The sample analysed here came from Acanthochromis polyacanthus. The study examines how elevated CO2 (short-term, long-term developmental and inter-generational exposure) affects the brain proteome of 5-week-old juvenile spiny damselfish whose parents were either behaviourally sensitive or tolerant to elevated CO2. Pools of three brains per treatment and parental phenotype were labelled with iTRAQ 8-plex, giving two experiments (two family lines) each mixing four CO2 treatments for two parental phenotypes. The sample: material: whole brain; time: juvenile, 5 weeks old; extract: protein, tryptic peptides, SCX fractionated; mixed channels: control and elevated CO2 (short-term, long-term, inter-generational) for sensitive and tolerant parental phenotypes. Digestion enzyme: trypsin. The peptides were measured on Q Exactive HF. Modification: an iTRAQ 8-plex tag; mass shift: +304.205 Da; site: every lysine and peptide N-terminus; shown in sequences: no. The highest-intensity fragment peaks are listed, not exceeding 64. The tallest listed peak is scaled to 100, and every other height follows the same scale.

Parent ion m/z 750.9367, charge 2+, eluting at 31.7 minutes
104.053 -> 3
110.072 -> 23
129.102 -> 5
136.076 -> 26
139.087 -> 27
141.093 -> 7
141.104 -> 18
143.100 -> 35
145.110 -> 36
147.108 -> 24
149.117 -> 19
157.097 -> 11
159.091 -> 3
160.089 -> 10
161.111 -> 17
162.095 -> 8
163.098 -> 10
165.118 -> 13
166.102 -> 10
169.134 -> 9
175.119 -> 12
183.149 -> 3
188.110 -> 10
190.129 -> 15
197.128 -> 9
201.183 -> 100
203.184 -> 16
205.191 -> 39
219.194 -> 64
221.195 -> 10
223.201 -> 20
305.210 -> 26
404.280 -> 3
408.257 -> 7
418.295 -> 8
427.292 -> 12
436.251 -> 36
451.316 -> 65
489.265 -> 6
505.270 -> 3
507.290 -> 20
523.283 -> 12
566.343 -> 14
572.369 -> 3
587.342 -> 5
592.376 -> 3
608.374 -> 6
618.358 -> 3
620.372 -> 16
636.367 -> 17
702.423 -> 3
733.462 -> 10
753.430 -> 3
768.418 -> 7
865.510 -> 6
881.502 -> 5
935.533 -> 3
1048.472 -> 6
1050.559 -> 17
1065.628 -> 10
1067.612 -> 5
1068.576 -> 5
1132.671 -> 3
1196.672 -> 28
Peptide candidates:
* MSIIWDK, probability 50%
* MSLIWDK, probability 50%
These differ only by I and L, which have the same mass.
Assigned peaks for the first candidate: imm(M) at 104.053, imm(W) at 159.091, cleaved tag at 305.210, a1+ at 408.257, b1+ at 436.251, y1+ at 451.316, b2-H2O+ at 505.270, b2+ at 523.283, y2+ at 566.343, a3+ at 608.374, b3-H2O+ at 618.358, b3+ at 636.367, y4+ at 865.510, b5+ at 935.533, b6+ at 1050.559, y6+ at 1065.628